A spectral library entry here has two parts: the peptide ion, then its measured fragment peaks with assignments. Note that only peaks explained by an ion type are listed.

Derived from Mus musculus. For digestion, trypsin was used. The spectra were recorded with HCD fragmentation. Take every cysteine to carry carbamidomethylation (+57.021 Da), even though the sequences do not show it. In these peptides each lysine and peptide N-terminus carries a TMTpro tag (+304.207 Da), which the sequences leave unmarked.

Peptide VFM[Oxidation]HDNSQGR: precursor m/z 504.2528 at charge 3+
[
120.081  24.40 Imm-F
158.092  6.23 y1-NH3+
175.119  11.73 y1+
215.114  2.16 y2-NH3+
232.140  6.57 y2+
253.093  9.30 HD internal
305.214  3.52 cleaved tag
360.199  3.76 y3+
376.288  9.66 a1+
398.178  2.66 y7-H2O++
398.671  3.31 y7-NH3++
404.283  41.92 b1+
407.184  40.11 y7++
418.226  2.07 b4++
447.231  15.81 y4+
448.703  5.72 y8-CH4SO++
475.741  8.94 b5++
480.702  2.63 y8++
482.919  100.00 prec-CH4SO+++
498.250  2.41 prec-H2O+++
498.578  3.18 prec-NH3+++
522.235  8.17 y9-CH4SO++
523.356  13.04 a2+
532.761  3.27 b6++
543.264  1.95 y5-H2O+
544.248  6.22 y5-NH3+
551.351  59.03 b2+
554.232  2.32 y9++
561.274  57.47 y5+
567.271  1.69 b7-H2O++
634.388  45.65 b3-CH4SO+
658.290  4.57 y6-H2O+
659.274  8.42 y6-NH3+
676.301  93.41 y6+
698.386  24.10 b3+
795.348  2.12 y7-H2O+
796.335  3.52 y7-NH3+
813.359  36.77 y7+
896.396  9.23 y8-CH4SO+
960.396  2.41 y8+
1043.464  17.55 y9-CH4SO+
1107.463  4.75 y9+
]
Conf.: 0.99

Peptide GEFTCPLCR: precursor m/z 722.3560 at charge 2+
[
158.093  12.31 y1-NH3+
175.119  84.49 y1+
305.214  27.80 cleaved tag
318.124  34.52 y2-NH3+
335.150  9.11 y2+
362.236  14.15 b1+
371.174  31.38 CPL internal
463.284  24.00 a2+
491.279  40.29 b2+
528.260  53.20 y4-NH3+
545.286  51.02 y4+
638.348  23.80 b3+
688.292  22.43 y5-NH3+
705.316  23.10 y5+
739.396  35.48 b4+
806.364  21.18 y6+
871.432  20.90 a5+
881.417  12.00 b5-H2O+
899.426  100.00 b5+
953.433  88.91 y7+
1081.572  12.07 a7+
1082.474  18.41 y8+
1109.559  43.86 b7+
]
Conf.: 0.99

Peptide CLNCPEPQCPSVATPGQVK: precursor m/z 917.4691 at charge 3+
[
155.082  1.57 PG internal
157.097  1.66 PS-CO internal
167.081  5.07 PS-H2O internal
171.113  1.61 VA internal
185.092  5.78 PS internal
198.124  3.03 PQ-CO internal
199.108  2.04 TP internal
226.119  20.95 PQ internal
227.103  5.82 PE internal
258.091  2.78 CP internal
266.150  7.48 PSV-H2O internal
283.140  8.88 PGQ internal
284.160  4.43 PSV internal
305.215  3.49 cleaved tag
327.112  6.34 CPS-H2O internal
345.123  3.65 CPS internal
355.198  5.74 PSVA internal
369.122  2.27 CPE-H2O internal
382.209  2.50 PGQV internal
386.149  19.87 PQC internal
387.135  2.64 CPE internal
416.765  8.39 y5++
437.250  2.57 a1+
451.320  31.35 y1+
452.215  2.02 PEPQ internal
456.246  2.86 PSVAT internal
465.246  11.58 b1+
467.289  3.20 y6++
550.333  1.80 a2+
550.389  19.69 y2+
570.234  2.59 PQCPS internal
578.330  7.56 b2+
612.244  3.02 PEPQC internal
635.376  1.57 y10-H2O++
644.384  1.87 y10++
661.418  1.71 y3-NH3+
664.377  1.90 a3+
669.301  2.71 PQCPSV internal
678.448  5.13 y3+
692.372  18.96 b3+
735.468  12.26 y4+
815.493  2.58 y5-NH3+
824.409  10.68 a4+
828.449  1.61 y13-NH3++
832.521  100.00 y5+
836.954  2.00 y13++
852.403  43.12 b4+
933.569  17.40 y6+
986.593  2.72 y7-H2O+
1004.606  17.54 y7+
1050.503  12.15 a6+
1061.471  5.59 b6-NH3+
1078.498  90.33 b6+
1103.671  3.10 y8+
1190.703  2.09 y9+
1269.749  3.17 y10-H2O+
1275.617  2.46 a8+
1286.592  1.92 b8-NH3+
1287.760  14.25 y10+
1303.611  13.35 b8+
1435.651  4.67 a9+
1446.616  1.53 b9-NH3+
1447.621  1.82 b9-NH3+ 13C
1447.794  1.72 y11+
1463.644  13.88 b9+
1918.882  2.15 b14+
]
Conf.: 0.99